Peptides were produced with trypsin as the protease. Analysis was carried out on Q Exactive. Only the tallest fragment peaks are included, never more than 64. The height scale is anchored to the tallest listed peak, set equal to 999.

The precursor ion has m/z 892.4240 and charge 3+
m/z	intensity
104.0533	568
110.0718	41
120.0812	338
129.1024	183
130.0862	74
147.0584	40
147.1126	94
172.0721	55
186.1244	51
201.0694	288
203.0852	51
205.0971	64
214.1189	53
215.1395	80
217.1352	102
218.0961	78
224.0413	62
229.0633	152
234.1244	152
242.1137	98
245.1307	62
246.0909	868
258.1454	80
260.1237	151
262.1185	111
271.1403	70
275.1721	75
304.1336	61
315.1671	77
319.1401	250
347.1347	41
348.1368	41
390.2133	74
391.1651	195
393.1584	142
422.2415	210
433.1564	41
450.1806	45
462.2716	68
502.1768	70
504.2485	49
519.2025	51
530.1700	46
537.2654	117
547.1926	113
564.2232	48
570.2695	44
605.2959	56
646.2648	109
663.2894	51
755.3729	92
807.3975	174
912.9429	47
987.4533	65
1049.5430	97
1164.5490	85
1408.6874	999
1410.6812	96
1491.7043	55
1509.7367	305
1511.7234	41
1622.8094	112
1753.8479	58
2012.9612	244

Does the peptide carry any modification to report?
No, nothing to report.

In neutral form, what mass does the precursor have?
(m/z − 1.00728) × 3 = 2674.250 Da.

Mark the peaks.
147.11 -> y1, 275.17 -> y2, 422.24 -> y3, 537.27 -> y4, 807.40 -> y7, 1049.54 -> y9, 1164.55 -> y10, 1408.69 -> y12, 1509.74 -> y13, 755.37 -> y13^2+, 1622.81 -> y14, 1753.85 -> y15, 912.94 -> y16^2+, 2012.96 -> y18, 246.09 -> b2, 393.16 -> b3, 450.18 -> b4, 564.22 -> b5, 663.29 -> b6, 1511.72 -> b14, 129.10 -> y1-H2O, 130.09 -> y1-NH3, 258.15 -> y2-NH3, 1491.70 -> y13-H2O, 229.06 -> b2-NH3, 433.16 -> b4-NH3, 547.19 -> b5-NH3, 646.26 -> b6-NH3, 218.10 -> a2, 172.07 -> int(GN), 186.12 -> int(KG), 203.09 -> int(AM), 205.10 -> int(FG), 214.12 -> int(NV), 215.14 -> int(IT), 217.14 -> int(MI-CO), 234.12 -> int(NF-CO), 242.11 -> int(STA-H2O), 245.13 -> int(MI), 260.12 -> int(STA), 262.12 -> int(NF), 271.14 -> int(GNV), 304.13 -> int(TAM), 319.14 -> int(NFG), 391.17 -> int(STAM), 104.05 -> imm. M, 120.08 -> imm. F

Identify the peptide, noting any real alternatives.
MNFGNVSTAMITPFDNKGNVDFQK
Est. probability: 0.99

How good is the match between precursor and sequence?
With a calculated m/z of 892.4246, the error comes to -0.7 ppm.

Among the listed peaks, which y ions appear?
y1, y2, y3, y4, y7, y9, y10, y12, y13, y14, y15, y16 and y18.